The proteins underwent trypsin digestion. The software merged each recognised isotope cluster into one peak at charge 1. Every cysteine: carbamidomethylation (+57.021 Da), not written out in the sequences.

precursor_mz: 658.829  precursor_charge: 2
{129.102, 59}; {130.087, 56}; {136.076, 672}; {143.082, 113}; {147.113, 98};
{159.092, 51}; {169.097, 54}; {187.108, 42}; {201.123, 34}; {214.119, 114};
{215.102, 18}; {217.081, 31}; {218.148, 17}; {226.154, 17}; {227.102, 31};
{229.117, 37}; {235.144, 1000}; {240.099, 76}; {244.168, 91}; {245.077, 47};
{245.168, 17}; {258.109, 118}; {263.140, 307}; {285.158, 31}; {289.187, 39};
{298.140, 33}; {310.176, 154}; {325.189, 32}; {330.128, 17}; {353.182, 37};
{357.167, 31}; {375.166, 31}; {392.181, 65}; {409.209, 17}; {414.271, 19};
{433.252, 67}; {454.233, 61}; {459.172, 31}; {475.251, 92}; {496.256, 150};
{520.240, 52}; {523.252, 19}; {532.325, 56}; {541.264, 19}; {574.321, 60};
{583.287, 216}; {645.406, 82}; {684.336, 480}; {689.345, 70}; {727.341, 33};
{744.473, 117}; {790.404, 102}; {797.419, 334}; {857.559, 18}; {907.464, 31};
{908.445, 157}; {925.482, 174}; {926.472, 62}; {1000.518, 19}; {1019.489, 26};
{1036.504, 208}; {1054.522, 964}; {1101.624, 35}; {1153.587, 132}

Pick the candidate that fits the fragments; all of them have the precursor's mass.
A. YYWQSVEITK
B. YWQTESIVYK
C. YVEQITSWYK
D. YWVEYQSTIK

C - YVEQITSWYK. Matched ions (b and y): 2 for A, 3 for B, 12 for C and 2 for D.

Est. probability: 0.99
Peak identities: 129.102: y1-H2O, 130.087: y1-NH3, 136.076: Y immonium, 147.113: y1, 159.092: W immonium, 201.123: internal VE-CO, 229.117: internal VE, 235.144: a2, 240.099: internal EQ-H2O, 258.109: internal EQ, 263.140: b2, 310.176: y2, 375.166: internal TSW, 392.181: b3, 454.233: y7-H2O^2, 496.256: y3, 520.240: b4, 583.287: y4, 684.336: y5, 797.419: y6, 907.464: y7-H2O, 908.445: y7-NH3, 925.482: y7, 1036.504: y8-H2O, 1054.522: y8, 1153.587: y9